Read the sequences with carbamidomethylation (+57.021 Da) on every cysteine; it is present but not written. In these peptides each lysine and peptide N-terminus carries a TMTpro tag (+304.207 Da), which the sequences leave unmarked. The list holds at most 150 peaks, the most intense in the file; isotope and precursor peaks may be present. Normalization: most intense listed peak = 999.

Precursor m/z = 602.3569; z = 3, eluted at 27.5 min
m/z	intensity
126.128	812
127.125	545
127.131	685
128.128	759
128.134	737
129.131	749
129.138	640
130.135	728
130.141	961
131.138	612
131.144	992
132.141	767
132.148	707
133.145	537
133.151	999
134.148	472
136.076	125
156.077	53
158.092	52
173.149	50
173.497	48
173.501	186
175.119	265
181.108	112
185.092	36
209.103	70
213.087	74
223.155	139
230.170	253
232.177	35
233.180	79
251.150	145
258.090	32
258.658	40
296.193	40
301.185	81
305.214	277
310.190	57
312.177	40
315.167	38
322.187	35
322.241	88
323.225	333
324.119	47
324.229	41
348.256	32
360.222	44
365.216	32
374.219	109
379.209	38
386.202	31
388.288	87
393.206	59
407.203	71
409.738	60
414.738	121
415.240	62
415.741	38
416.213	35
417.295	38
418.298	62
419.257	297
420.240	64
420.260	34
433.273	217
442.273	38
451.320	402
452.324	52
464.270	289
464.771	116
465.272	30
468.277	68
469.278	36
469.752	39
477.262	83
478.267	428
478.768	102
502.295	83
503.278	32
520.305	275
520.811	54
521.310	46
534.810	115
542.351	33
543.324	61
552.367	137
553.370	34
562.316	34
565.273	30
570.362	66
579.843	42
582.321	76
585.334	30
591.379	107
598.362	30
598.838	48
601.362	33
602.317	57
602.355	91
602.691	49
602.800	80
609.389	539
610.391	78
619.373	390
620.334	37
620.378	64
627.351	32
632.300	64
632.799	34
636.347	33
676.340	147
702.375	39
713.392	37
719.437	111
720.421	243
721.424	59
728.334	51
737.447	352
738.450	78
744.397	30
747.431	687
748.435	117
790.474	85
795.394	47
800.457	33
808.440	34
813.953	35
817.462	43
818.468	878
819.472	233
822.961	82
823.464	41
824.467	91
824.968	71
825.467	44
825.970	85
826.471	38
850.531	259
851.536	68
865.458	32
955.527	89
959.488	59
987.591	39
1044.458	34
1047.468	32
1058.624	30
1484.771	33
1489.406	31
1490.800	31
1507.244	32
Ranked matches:
- QSVQAHLQGTK [confident, 99%]
PTMs: only the fixed ones; Formula: C66[13C]14H135N19[15N]4O23; Explained intensity: 77%; Bond coverage: 10 of 10; Precursor neutral mass: 1804.049 Da
Marked peaks:
- 133.151: tag reporter
- 131.144: tag reporter
- 130.141: tag reporter
- 818.468: b5
- 126.128: tag reporter
- 132.141: tag reporter
- 128.128: tag reporter
- 129.131: tag reporter
- 128.134: tag reporter
- 130.135: tag reporter
- 132.148: tag reporter
- 747.431: b4
- 127.131: tag reporter
- 129.138: tag reporter
- 131.138: tag reporter
- 127.125: tag reporter
- 609.389: y3
- 133.145: tag reporter
- 134.148: tag reporter
- 478.267: b6²⁺
- 451.320: y1
- 619.373: b3
- 737.447: y4
- 305.214: cleaved tag
- 520.305: b2
- 850.531: y5
- 720.421: y4-NH3
- 819.472: b5 isotope
- 433.273: b1
- 251.150: int(HL)
- 223.155: int(HL-CO)
- 552.367: y2
- 748.435: b4 isotope
- 534.810: b7²⁺
- 181.108: int(AH-CO)
- 719.437: y4-H2O
- 591.379: a3
- 478.768: b6²⁺ isotope
- 602.355: p³⁺
- 955.527: b6
- 790.474: a5
- 502.295: b2-H2O
- 610.391: y3 isotope
- 738.450: y4 isotope
- 209.103: int(AH)
- 851.536: y5 isotope
- 620.378: b3 isotope
- 721.424: y4-NH3 isotope
- 452.324: y1 isotope
- 602.691: p³⁺ isotope
- 598.838: b8²⁺
- 521.310: b2 isotope
- 360.222: y4-H2O²⁺
- 296.193: y3-H2O²⁺
- 987.591: y6
- 469.752: b6-NH3²⁺
- 315.167: int(SVQ)
- 379.209: int(HLQ)
- 322.187: int(AHL)
- 553.370: y2 isotope
- 800.457: b5-H2O
- 503.278: b2-NH3
- 627.351: b9²⁺
- 386.202: int(SVQA)
- 585.334: y8-NH3²⁺
- 1058.624: y7

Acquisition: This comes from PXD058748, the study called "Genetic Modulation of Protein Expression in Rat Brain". The sample under study is from Rattus norvegicus. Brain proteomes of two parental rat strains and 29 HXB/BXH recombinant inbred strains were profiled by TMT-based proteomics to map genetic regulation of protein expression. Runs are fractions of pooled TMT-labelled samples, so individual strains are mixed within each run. Sample details: material: whole brain. The peptides result from digestion with trypsin. The peptide ions were fragmented by HCD; the mass spectrometer was Orbitrap Fusion.